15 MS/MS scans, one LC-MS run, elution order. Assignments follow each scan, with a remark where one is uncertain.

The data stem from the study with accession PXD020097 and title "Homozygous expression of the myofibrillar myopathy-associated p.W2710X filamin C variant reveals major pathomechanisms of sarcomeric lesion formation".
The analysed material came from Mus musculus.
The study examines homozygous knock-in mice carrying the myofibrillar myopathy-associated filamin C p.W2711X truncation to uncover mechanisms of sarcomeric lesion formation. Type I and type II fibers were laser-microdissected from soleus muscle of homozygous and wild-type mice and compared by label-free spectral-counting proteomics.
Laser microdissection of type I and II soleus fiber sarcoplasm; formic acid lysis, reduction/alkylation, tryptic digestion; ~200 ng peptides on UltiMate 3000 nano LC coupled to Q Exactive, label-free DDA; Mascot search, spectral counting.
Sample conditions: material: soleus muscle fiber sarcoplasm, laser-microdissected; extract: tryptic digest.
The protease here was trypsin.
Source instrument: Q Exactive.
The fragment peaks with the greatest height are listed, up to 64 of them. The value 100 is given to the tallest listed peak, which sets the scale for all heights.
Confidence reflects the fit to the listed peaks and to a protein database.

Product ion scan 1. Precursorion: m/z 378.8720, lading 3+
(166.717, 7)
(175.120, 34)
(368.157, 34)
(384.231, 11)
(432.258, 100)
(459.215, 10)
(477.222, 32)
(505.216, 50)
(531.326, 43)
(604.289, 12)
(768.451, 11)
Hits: {"[+27.9949]-TTHHVVSGLR": "85%", "something unlisted": "15%"}
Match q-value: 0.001
Taxon: Mus musculus
Measured neutral mass: 1133.594 Da
Stretches of unproven order: T1-H3, S7-L9
Fragment assignments: 175.120: y1, 368.157: b3, 384.231: y7^2, 432.258: y4, 477.222: a4, 505.216: b4, 531.326: y5, 604.289: b5

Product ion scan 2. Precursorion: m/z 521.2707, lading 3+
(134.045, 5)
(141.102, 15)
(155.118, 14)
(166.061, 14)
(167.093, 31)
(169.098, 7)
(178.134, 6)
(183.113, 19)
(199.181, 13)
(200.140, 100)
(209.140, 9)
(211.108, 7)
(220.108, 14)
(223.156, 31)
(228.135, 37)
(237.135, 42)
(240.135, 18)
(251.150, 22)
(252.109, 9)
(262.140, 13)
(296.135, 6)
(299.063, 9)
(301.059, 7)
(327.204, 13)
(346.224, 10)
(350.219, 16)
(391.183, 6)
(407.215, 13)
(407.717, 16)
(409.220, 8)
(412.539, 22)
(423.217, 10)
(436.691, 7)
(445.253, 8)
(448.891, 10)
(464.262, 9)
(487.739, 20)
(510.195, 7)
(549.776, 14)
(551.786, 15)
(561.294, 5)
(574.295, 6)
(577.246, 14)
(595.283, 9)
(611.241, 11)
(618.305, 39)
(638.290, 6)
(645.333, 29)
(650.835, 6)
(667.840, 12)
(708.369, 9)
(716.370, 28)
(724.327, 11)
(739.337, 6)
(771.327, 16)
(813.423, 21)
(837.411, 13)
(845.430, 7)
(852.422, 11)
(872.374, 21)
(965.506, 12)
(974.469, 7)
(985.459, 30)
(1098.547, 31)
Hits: {"NLVHIITH[+57.0215]GEEKD": "75%", "something unlisted": "25%"}
Measured neutral mass: 1560.790 Da
Fragment assignments: 134.045: y1, 200.140: a2, 211.108: b2-NH3, 228.135: b2, 262.140: y2, 327.204: b3, 350.219: internal-LVH, 391.183: y3, 409.220: internal-ITH[+57.0215], 412.539: y10^3, 436.691: y7^2, 464.262: b4, 510.195: internal-H[+57.0215]GEE, 549.776: y9^2, 577.246: y5, 618.305: y10^2, 650.835: b11^2, 667.840: y11^2, 771.327: y6, 872.374: y7, 985.459: y8, 1098.547: y9

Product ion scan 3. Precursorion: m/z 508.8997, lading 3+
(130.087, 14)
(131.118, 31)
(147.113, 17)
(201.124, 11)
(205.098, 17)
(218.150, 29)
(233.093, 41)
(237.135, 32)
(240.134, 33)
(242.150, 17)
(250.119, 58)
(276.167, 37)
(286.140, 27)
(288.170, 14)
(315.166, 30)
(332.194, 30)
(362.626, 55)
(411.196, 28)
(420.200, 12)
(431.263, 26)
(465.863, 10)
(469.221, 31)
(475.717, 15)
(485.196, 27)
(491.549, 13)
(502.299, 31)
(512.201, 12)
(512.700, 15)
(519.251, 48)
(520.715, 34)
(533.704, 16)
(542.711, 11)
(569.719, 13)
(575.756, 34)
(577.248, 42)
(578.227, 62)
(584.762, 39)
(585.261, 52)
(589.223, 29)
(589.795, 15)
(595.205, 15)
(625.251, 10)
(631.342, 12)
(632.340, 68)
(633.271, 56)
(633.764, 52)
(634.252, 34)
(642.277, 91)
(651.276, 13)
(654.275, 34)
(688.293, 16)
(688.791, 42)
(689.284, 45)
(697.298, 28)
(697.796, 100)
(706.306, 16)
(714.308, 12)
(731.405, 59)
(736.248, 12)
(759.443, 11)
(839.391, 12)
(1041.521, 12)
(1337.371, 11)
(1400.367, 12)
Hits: {"LQDAEEAVEAVNAK with a calcium ion in place of two protons (+37.947 Da); the site is not settled": "90%"}
Measured neutral mass: 1523.677 Da
Fragment assignments: 130.087: y1-NH3, 147.113: y1, 201.124: y2-NH3, 218.150: y2, 242.150: b2, 315.166: y3-NH3, 332.194: y3, 431.263: y4, 502.299: y5, 575.756: y11-H2O^2, 584.762: y11^2, 585.261: y11^2+i, 595.205: b5, 631.342: y6, 633.271: y12-H2O^2, 633.764: y12-NH3^2, 642.277: y12^2, 697.298: y13-H2O^2, 697.796: y13-NH3^2, 706.306: y13^2

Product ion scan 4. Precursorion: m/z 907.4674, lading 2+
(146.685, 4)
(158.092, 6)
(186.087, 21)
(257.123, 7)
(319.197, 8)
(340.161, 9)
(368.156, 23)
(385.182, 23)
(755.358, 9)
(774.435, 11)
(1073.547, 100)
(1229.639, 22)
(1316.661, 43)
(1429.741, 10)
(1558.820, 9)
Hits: {"NAAGAISK[+27.9949]PSDSTGPITAK": "40%", "something unlisted": "60%"}
Measured neutral mass: 1812.920 Da
Fragment assignments: 158.092: a2, 186.087: b2, 257.123: b3, 319.197: y3, 368.156: b5-NH3, 385.182: b5, 774.435: y8, 1073.547: y11, 1229.639: y12, 1316.661: y13, 1429.741: y14

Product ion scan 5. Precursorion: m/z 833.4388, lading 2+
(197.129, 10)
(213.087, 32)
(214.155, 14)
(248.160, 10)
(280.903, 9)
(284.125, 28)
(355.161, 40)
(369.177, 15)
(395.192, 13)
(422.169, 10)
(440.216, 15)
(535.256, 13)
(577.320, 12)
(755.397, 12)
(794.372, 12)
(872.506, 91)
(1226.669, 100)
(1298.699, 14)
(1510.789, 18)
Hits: {"[+57.0215]-VPDAPEQPVVTEVTK": "40%", "something unlisted": "60%"}
Measured neutral mass: 1664.863 Da
Fragment assignments: 197.129: internal-PV, 213.087: internal-PD, 248.160: y2, 284.125: internal-PDA, 355.161: internal-PEQ, 369.177: b3, 440.216: b4, 577.320: y5, 755.397: y14^2, 794.372: b7, 872.506: y8, 1226.669: y11

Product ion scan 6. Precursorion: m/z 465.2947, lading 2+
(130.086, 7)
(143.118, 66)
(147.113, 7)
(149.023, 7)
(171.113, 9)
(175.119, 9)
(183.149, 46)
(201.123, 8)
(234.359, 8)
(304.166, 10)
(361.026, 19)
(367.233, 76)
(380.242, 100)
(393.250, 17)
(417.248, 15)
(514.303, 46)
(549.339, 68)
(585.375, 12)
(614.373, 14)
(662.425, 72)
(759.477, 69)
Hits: {"AVPLK[+27.9949]FVK": "90%"}
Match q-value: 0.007
Taxon: Mus musculus
Measured neutral mass: 928.575 Da
Stretches of unproven order: A1-V2, F6-V7
Fragment assignments: 130.086: y1-NH3, 143.118: a2, 147.113: y1, 171.113: b2, 304.166: internal-K[+27.9949]F, 367.233: internal-PLK[+27.9949], 380.242: y6^2, 393.250: y3, 417.248: internal-LK[+27.9949]F, 514.303: internal-PLK[+27.9949]F, 549.339: y4, 662.425: y5, 759.477: y6

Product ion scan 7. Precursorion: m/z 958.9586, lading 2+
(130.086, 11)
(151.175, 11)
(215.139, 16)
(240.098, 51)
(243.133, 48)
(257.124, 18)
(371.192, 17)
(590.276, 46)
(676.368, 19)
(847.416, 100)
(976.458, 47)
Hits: {"LEQQVDDLEGSLEQE[+57.0215]K": "20%", "LEQQVDDLEGSLE[+57.0215]QEK": "20%", "something unlisted": "60%"}
Same sequence; the site is what is uncertain.
Measured neutral mass: 1915.903 Da
Fragment assignments under the best match: 130.086: y1-NH3, 215.139: a2, 243.133: b2, 257.124: internal-QQ, 371.192: b3, 590.276: y4, 847.416: y7, 976.458: y8

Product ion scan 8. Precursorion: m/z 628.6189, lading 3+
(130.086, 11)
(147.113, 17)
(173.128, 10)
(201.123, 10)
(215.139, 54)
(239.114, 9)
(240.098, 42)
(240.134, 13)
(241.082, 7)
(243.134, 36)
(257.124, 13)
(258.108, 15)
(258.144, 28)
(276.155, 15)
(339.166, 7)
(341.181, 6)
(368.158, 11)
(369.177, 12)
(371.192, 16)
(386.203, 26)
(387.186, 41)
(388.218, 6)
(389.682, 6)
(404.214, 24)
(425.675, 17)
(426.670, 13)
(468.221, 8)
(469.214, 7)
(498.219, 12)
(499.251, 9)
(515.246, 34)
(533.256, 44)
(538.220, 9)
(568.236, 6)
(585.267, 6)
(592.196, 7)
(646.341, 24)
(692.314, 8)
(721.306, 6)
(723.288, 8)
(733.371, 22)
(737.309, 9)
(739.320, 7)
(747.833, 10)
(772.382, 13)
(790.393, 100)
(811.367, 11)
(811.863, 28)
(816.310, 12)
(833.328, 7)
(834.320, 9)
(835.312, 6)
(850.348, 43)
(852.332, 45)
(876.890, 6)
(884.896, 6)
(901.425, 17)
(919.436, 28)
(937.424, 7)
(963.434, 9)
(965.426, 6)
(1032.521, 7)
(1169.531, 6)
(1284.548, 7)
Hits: {"LEQQTDDLEGSLEQEK + a sodium ion in place of a proton (+21.982 Da) (site open)": "90%"}
Taxon: Mus musculus
Measured neutral mass: 1882.835 Da
Fragment assignments: 130.086: y1-NH3, 147.113: y1, 173.128: internal-SL-CO, 201.123: internal-SL, 215.139: a2, 240.098: internal-EQ-H2O, 243.134: b2, 257.124: internal-QQ, 258.108: internal-EQ, 258.144: y2-H2O, 276.155: y2, 371.192: b3, 386.203: y3-H2O, 387.186: y3-NH3, 404.214: y3, 499.251: b4, 515.246: y4-H2O, 533.256: y4, 585.267: y10^2, 646.341: y5, 733.371: y6, 772.382: y7-H2O, 790.393: y7, 834.320: b7-H2O, 835.312: b7-NH3, 852.332: b7, 901.425: y8-H2O, 919.436: y8, 937.424: a8, 965.426: b8, 1032.521: y9, 1169.531: y10, 1284.548: y11

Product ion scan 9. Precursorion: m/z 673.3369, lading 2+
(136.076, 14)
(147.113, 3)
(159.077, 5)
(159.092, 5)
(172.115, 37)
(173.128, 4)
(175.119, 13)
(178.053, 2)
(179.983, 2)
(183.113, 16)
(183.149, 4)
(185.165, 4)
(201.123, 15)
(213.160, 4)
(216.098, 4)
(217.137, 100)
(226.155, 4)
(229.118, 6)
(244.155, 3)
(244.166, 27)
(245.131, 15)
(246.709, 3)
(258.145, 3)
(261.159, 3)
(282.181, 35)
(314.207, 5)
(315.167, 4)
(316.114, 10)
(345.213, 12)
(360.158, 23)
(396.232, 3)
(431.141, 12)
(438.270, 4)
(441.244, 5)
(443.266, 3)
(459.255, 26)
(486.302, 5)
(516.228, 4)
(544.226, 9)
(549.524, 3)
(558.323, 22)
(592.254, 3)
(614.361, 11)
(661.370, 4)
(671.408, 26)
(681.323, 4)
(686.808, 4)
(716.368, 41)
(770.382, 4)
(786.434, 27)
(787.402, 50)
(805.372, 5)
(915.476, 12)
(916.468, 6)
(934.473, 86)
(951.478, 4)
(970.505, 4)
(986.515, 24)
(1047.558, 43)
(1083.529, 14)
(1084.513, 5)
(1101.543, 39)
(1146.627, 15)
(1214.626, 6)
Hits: {"MLDAEDIVNTPK": "99%"}
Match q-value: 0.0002
Measured neutral mass: 1344.659 Da
Stretches of unproven order: none
Fragment assignments: 147.113: y1, 185.165: internal-IV-CO, 201.123: internal-LD-CO, 213.160: internal-IV, 216.098: internal-NT, 217.137: a2, 226.155: y2-H2O, 229.118: internal-LD, 244.166: y2, 245.131: b2, 315.167: internal-VNT, 316.114: internal-DAE, 345.213: y3, 360.158: b3, 431.141: internal-DAED, 441.244: y4-H2O, 459.255: y4, 558.323: y5, 671.408: y6, 786.434: y7, 915.476: y8, 986.515: y9, 1083.529: y10-H2O, 1101.543: y10, 1214.626: y11

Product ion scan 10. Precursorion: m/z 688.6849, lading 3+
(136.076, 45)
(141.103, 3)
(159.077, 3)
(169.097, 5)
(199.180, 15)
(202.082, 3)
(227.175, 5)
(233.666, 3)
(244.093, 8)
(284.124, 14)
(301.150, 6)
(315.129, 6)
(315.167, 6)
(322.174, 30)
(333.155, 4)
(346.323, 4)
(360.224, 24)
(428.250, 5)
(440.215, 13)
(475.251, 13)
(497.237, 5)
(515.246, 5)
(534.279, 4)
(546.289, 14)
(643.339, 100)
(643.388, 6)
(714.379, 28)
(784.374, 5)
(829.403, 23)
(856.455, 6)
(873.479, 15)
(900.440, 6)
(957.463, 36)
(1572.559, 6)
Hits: {"LLSNLFANYAGADAPADK[+27.9949]GK": "85%", "something unlisted": "15%"}
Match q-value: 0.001
Taxon: Mus musculus
Measured neutral mass: 2063.033 Da
Stretches of unproven order: S3-N4, L5-N8, Y9-A10, K18-K20
Fragment assignments: 136.076: imm(Y), 141.103: internal-AP-CO, 169.097: internal-AP, 199.180: a2, 202.082: internal-SN, 227.175: b2, 244.093: internal-GAD, 284.124: internal-DAP, 315.129: internal-AGAD, 315.167: internal-LSN, 322.174: y6^2, 333.155: internal-FAN, 360.224: y3, 428.250: b4, 440.215: internal-PADK[+27.9949], 475.251: y4, 497.237: internal-PADK[+27.9949]G, 546.289: y5, 643.339: y6, 714.379: y7, 829.403: y8, 856.455: b8-NH3, 873.479: b8, 900.440: y9, 957.463: y10

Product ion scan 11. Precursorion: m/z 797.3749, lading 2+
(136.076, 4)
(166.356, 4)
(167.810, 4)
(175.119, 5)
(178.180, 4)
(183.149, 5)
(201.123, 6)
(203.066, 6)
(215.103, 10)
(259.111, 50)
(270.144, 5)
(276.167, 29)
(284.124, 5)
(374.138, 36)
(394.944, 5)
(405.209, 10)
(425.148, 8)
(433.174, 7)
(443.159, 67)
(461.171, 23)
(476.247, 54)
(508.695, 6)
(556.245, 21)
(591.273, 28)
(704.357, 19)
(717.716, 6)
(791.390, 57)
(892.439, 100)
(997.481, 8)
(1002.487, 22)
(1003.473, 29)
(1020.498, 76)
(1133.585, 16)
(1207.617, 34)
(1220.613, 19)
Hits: {"[+27.9949]-MVDSLQTSLDAETR": "90%"}
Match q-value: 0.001
Measured neutral mass: 1592.735 Da
Stretches of unproven order: M1-V2
Fragment assignments: 175.119: y1, 201.123: internal-SL, 203.066: internal-DS, 215.103: internal-VD, 259.111: b2, 276.167: y2, 374.138: b3, 405.209: y3, 433.174: a4, 443.159: b4-H2O, 461.171: b4, 476.247: y4, 556.245: b5-H2O, 591.273: y5, 704.357: y6, 791.390: y7, 892.439: y8, 1002.487: y9-H2O, 1003.473: b9, 1020.498: y9, 1133.585: y10, 1220.613: y11

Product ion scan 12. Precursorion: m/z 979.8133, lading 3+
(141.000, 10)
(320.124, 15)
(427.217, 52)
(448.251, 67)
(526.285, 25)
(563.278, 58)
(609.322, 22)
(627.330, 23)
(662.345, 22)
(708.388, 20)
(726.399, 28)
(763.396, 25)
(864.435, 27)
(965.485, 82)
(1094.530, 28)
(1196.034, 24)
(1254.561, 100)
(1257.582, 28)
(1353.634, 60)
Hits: {"PLTDVTVTEGEDLTLVC[+57.0215]ETTTVDSSVR": "99%"}
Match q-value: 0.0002
Taxon: Mus musculus
Measured neutral mass: 2936.418 Da
Stretches of unproven order: P1-D4, T8-D12, L13-L15, S24-R27
Fragment assignments: 427.217: b4, 448.251: y4, 526.285: b5, 563.278: y5, 609.322: b6-H2O, 627.330: b6, 662.345: y6, 708.388: b7-H2O, 726.399: b7, 763.396: y7, 864.435: y8, 965.485: y9, 1094.530: y10, 1254.561: y11, 1257.582: b12, 1353.634: y12

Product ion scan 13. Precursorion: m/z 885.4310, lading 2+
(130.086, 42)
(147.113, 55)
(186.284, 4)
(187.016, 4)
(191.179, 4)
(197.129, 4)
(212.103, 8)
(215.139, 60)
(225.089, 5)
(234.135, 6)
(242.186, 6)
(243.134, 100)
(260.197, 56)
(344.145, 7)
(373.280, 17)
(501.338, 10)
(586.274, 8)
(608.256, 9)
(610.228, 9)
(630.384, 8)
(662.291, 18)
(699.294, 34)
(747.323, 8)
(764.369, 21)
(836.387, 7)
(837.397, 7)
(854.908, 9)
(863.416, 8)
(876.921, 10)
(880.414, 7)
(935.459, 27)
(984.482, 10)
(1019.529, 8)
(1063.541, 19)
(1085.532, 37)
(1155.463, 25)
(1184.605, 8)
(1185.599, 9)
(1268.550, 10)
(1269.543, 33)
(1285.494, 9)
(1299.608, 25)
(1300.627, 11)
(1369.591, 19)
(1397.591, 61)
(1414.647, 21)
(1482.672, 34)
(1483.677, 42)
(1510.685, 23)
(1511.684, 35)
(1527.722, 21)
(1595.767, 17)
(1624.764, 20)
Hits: {"LELDDVTSNMEQIIK, carrying a sodium ion in place of a proton (+21.982 Da) at an undetermined site": "90%"}
Measured neutral mass: 1768.847 Da
Fragment assignments: 130.086: y1-NH3, 147.113: y1, 215.139: a2, 242.186: y2-H2O, 243.134: b2, 260.197: y2, 344.145: internal-LDD, 373.280: y3, 501.338: y4, 586.274: b5, 764.369: y13^2, 876.921: parent-NH3^2, 880.414: y7-NH3, 984.482: y8, 1085.532: y9, 1184.605: y10, 1185.599: y10+i, 1269.543: b11, 1299.608: y11, 1369.591: a12, 1397.591: b12, 1414.647: y12, 1482.672: a13, 1483.677: a13+i, 1510.685: b13, 1511.684: b13+i, 1527.722: y13

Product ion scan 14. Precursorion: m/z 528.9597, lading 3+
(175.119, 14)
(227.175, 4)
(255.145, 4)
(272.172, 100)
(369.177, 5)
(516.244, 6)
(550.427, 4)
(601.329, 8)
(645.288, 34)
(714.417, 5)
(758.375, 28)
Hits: {"[+57.0215]-VPDFELLLLTDPR": "75%", "something unlisted": "25%"}
Measured neutral mass: 1583.857 Da
Fragment assignments: 175.119: y1, 227.175: internal-LL, 255.145: y2-NH3, 272.172: y2, 369.177: b3, 516.244: b4, 601.329: y5, 645.288: b5, 714.417: y6, 758.375: b6

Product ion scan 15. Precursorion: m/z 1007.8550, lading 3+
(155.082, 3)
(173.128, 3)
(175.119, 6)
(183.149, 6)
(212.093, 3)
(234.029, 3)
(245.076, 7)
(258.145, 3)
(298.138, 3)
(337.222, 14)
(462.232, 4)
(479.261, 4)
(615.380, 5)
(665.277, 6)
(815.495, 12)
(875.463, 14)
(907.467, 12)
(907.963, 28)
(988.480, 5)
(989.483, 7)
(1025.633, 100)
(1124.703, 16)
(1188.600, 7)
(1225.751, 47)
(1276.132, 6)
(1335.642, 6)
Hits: {"EDVGTYELC[+57.0215]VSNTAGSITVPITVIVLDR": "90%"}
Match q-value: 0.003
Taxon: Mus musculus
Measured neutral mass: 3020.543 Da
Stretches of unproven order: E1-D2, V3-Y6, E7-I17, P20-I21, T22-V23, I24-D27
Fragment assignments: 175.119: y1, 245.076: b2, 258.145: internal-VGT, 615.380: y5, 665.277: b6, 815.495: y7, 1025.633: y9, 1124.703: y10, 1225.751: y11